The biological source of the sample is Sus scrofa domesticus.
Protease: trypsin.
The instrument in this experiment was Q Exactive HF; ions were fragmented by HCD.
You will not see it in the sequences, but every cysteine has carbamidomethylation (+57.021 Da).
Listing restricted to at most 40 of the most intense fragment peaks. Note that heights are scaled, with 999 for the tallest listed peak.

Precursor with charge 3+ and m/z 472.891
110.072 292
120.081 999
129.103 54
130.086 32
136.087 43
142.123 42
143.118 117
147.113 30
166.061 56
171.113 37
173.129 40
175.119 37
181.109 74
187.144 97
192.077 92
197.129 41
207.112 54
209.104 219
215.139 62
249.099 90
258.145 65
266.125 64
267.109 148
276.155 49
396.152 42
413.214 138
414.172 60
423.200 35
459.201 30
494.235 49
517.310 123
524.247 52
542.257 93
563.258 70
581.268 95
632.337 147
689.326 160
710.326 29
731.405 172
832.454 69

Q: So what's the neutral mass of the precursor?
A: 1415.651 Da [(m/z − 1.00728) × 3].

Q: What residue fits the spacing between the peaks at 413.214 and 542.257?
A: The peaks are 129.043 apart, matching glutamate (E) with residue mass 129.043.

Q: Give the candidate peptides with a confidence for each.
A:
1. AHGLDSFFEHEK - 99%

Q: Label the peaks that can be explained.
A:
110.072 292 imm H
120.081 999 imm F
129.103 54 y1-H2O
130.086 32 y1-NH3
136.087 43 ?
142.123 42 ?
143.118 117 int(GL-CO)
147.113 30 y1
166.061 56 ?
171.113 37 int(GL)
173.129 40 ?
175.119 37 ?
181.109 74 a2
187.144 97 ?
192.077 92 ?
197.129 41 ?
207.112 54 y3^2
209.104 219 b2
215.139 62 ?
249.099 90 int(EH-H2O)
258.145 65 y2-H2O
266.125 64 b3
267.109 148 int(EH)
276.155 49 y2
396.152 42 int(EHE)
413.214 138 y3
414.172 60 ?
423.200 35 int(HGLD)
459.201 30 ?
494.235 49 b5
517.310 123 ?
524.247 52 y4-H2O
542.257 93 y4
563.258 70 b6-H2O
581.268 95 b6
632.337 147 ?
689.326 160 y5
710.326 29 b7-H2O
731.405 172 ?
832.454 69 ?